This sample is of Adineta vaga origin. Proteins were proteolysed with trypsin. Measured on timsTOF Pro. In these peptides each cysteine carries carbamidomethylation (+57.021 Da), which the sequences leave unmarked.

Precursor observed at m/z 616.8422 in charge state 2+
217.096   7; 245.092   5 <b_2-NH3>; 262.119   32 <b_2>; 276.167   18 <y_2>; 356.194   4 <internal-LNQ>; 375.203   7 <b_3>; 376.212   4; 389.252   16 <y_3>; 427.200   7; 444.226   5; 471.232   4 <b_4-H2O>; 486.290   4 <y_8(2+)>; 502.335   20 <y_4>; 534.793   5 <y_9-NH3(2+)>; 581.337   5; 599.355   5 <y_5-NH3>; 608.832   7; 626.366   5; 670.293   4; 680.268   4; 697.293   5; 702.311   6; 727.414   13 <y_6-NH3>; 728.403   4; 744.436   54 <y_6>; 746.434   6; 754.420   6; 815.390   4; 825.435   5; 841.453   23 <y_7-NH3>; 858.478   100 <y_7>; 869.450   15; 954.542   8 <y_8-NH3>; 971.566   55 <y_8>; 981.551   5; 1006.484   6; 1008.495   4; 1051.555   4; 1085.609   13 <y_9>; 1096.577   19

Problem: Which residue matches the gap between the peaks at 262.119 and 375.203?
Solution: The match is leucine or isoleucine (L/I): gap 113.084, residue mass 113.084.

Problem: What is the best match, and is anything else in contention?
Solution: FNLNQNLITR
Certainty: high, 99%

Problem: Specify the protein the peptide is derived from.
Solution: AAA+ ATPase domain-containing protein (EDS130_LOCUS31296, A0A815EEB3, Adineta ricciae), residues 665 to 674; the same sequence is also encoded elsewhere (other genes: 2).

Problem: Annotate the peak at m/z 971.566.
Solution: It is y_8 at m/z 971.566: the last 8 residues (LNQNLITR), charge 1+.

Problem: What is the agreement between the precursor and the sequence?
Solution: The error is +2.0 ppm, given a calculated m/z of 616.8409.

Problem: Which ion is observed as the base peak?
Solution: m/z 858.478 is due to y_7, that is, the last 7 residues (NQNLITR), charge 1+.